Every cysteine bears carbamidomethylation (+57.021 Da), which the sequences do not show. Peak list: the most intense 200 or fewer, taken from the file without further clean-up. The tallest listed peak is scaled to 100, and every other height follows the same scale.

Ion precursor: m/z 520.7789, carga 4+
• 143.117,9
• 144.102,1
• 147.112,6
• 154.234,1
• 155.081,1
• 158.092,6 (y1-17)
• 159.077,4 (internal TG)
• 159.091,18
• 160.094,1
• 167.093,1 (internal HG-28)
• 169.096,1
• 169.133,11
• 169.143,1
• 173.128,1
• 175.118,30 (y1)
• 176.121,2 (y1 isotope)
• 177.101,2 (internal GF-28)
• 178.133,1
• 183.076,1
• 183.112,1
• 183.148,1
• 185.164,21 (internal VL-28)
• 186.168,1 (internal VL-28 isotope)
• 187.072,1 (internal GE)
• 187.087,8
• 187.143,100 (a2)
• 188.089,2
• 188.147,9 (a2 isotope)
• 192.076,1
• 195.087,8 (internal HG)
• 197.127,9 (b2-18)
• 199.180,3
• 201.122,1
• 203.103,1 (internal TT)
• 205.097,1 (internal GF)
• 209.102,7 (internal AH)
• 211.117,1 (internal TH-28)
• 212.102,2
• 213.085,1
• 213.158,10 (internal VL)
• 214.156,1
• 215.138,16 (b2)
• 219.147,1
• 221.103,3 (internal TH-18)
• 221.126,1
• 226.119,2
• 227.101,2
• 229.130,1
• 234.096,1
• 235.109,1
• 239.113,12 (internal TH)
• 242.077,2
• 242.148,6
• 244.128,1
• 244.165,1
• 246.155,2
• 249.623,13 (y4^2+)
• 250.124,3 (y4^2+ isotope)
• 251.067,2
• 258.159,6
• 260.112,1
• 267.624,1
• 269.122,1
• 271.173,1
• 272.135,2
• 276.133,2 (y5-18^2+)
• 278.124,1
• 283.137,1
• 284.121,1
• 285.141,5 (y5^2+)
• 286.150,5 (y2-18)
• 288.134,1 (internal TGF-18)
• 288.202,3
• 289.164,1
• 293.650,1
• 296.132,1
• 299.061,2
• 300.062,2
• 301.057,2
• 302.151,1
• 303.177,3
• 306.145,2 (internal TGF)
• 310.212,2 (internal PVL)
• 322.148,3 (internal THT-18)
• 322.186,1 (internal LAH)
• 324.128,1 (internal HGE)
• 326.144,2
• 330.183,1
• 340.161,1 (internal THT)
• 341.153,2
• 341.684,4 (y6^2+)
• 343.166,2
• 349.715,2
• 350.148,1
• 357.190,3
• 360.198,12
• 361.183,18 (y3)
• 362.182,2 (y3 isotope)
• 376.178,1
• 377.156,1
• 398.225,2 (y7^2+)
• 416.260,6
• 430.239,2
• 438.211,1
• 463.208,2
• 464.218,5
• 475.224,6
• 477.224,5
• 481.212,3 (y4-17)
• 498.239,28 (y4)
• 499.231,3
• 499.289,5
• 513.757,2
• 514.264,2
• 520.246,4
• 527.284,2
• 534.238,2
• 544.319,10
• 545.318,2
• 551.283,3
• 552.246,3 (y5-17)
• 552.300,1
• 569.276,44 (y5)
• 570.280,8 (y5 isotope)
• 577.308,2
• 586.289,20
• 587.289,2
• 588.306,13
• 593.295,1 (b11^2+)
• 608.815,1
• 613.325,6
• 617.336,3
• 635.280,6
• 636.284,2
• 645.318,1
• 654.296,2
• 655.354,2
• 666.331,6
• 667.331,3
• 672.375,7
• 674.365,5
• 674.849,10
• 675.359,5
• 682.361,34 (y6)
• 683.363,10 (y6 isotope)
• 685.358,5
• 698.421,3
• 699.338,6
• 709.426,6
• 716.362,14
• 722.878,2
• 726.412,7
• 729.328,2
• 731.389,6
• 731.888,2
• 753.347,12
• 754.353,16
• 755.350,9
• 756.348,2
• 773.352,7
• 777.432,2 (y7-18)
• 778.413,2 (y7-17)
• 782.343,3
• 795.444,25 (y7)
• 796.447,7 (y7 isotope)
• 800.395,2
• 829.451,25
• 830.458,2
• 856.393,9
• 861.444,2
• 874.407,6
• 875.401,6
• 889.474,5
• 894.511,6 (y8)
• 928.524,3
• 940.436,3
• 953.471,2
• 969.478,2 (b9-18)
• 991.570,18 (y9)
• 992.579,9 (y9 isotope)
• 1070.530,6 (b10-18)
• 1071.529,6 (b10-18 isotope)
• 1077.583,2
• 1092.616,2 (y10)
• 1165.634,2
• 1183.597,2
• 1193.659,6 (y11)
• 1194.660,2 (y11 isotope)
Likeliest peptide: TITGFQTHTTPVLLAHGER as its M+1 isotope (prob. 90%)
PTMs: none | Chemical formula: C92H147N27O28 | Theoretical neutral mass: 2078.0909 Da | Cleavages seen: 11 of 18 | From protein: 26S proteasome non-ATPase regulatory subunit 2 (PSMD2, Q13200) | Protein positions: 861-879 | Species: Homo sapiens

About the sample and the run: In terms of species, the sample is from Homo sapiens. Experimental condition: material: colon mucosa biopsy; clinical group: rheumatoid arthritis, gastrointestinal healthy; method: label-free LC-MS/MS, Q Exactive Plus, positive DDA. The digesting enzyme was trypsin. Fragmentation type: HCD.